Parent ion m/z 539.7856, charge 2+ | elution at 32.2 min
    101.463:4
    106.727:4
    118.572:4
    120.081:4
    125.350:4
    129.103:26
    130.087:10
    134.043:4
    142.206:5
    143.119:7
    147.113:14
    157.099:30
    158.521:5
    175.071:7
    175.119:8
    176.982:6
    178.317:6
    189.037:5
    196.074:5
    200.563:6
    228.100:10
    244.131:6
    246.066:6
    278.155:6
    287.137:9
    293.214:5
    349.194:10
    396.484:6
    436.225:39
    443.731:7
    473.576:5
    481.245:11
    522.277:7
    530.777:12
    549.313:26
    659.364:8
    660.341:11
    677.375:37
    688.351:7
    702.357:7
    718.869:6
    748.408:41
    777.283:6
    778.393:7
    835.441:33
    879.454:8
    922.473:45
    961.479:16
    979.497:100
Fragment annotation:
m/z 129.103: a2
m/z 130.087: y1-NH3
m/z 147.113: y1
m/z 157.099: b2
m/z 175.071: int. SS
m/z 244.131: b3
m/z 278.155: y2
m/z 287.137: int. SAQ
m/z 349.194: y3
m/z 436.225: y4
m/z 481.245: y10-H2O^2
m/z 530.777: prec-H2O^2
m/z 549.313: y5
m/z 659.364: y6-H2O
m/z 660.341: y6-NH3
m/z 677.375: y6
m/z 748.408: y7
m/z 835.441: y8
m/z 922.473: y9
m/z 961.479: y10-H2O
m/z 979.497: y10
Candidates, best first:
  VGSSAQISAMK: 99%
Modified residues: none
Elemental formula: C44H79N13O16S
Precursor mass error: +7.2 ppm
Cleavages seen: 10 of 10
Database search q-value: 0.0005
Measured neutral mass: 1077.557 Da
Residues whose order the peaks leave open: none

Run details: The proteins were cleaved with trypsin. Mass spectrometer: Orbitrap Fusion Lumos. Fragmentation method: HCD.